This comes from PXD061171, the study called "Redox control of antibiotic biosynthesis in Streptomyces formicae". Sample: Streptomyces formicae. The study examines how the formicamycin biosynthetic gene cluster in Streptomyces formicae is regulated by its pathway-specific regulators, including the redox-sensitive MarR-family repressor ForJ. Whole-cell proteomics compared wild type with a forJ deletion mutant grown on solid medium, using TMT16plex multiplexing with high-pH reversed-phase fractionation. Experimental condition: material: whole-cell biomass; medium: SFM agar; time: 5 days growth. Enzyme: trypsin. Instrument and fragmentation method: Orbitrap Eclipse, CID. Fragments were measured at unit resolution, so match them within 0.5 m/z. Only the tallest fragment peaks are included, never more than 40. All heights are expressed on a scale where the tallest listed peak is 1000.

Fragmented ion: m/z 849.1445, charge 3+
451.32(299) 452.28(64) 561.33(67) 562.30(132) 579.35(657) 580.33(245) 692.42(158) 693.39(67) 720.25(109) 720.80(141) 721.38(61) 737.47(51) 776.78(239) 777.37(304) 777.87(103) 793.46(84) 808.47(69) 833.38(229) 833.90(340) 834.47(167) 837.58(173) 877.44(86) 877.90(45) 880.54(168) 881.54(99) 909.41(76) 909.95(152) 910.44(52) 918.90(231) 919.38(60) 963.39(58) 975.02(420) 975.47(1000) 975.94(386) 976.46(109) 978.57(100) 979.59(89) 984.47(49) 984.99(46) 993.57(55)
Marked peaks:
451.32  y1
579.35  y2
692.42  y3
793.46  y4
880.54  y5
993.57  y6
737.47  b4
808.47  b5
720.80  b11++
777.37  b12++
833.90  b13++
877.44  b14++
561.33  y2-H2O
975.02  b16-H2O++
562.30  y2-NH3 or a3
978.57  b7 or y15++
452.28  y1 iso1
580.33  y2 iso1
693.39  y3 iso1
881.54  y5 iso1
Peptide call: [TMTpro]-ALTFAGLC[Carbamidomethyl]GDELLSTLQK[TMTpro] - 99%
Modified residues: a TMTpro tag on the N-terminus, carbamidomethylation on C8 and a TMTpro tag on K18
Molecular formula: C101[13C]14H191N23[15N]4O34S
Monoisotopic mass: 2544.4119 Da
Error: -0.1 ppm
Matched intensity: 51%
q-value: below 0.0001
Protein: Response regulatory domain-containing protein (KY5_3752, A0A291QAE5)
Position in protein: 287-304
Order not fixed by the main ion series: A1-F4, G6-E11